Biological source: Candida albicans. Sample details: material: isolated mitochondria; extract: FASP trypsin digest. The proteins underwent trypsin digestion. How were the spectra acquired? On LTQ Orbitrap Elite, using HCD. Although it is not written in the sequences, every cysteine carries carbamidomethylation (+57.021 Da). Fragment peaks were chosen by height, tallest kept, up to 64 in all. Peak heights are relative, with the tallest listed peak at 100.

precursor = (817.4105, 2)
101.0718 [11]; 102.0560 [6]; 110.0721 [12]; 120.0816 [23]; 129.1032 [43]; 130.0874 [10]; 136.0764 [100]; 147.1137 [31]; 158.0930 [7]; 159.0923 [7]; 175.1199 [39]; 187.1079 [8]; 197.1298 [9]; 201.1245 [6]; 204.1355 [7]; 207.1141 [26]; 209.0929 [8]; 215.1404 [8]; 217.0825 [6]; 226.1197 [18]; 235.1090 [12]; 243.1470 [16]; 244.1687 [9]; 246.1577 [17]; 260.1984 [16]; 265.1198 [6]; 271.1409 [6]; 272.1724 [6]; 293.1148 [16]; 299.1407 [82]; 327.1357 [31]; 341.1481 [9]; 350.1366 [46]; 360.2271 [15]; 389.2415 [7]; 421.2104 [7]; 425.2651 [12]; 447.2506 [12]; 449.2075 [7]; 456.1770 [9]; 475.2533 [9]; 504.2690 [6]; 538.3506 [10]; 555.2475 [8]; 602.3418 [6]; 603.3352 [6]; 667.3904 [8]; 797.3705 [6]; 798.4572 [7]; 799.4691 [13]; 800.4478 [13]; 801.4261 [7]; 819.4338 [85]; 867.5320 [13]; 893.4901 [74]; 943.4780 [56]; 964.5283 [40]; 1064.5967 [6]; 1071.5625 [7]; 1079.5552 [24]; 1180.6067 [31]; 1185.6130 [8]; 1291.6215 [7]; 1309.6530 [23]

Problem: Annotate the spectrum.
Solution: 943.48 y9, 350.14 b3, 129.10 y1-H2O, 147.11 y1, 207.11 a2, 120.08 immonium F, 226.12 internal PGA, 260.20 y2, 235.11 b2, 130.09 y1-NH3, 341.15 internal PGAD, 555.25 internal PGADVD, 1185.61 y11, 449.21 b4, 421.21 a4, 389.24 y3, 504.27 y4, 102.06 immonium E, 603.34 y5

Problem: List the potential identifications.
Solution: SFDVNKPGADVDELK
Est. probability: 0.99
Probable co-eluting peptide: YYETDAPEEIHLR, charge 2, m/z 818.39; its peaks: 175.12 y1, 327.14 b2, 425.27 y3, 456.18 b3, 538.35 y4, 667.39 y5, 893.49 y7, 964.53 y8, 1079.56 y9, 1180.61 y10, 1309.65 y11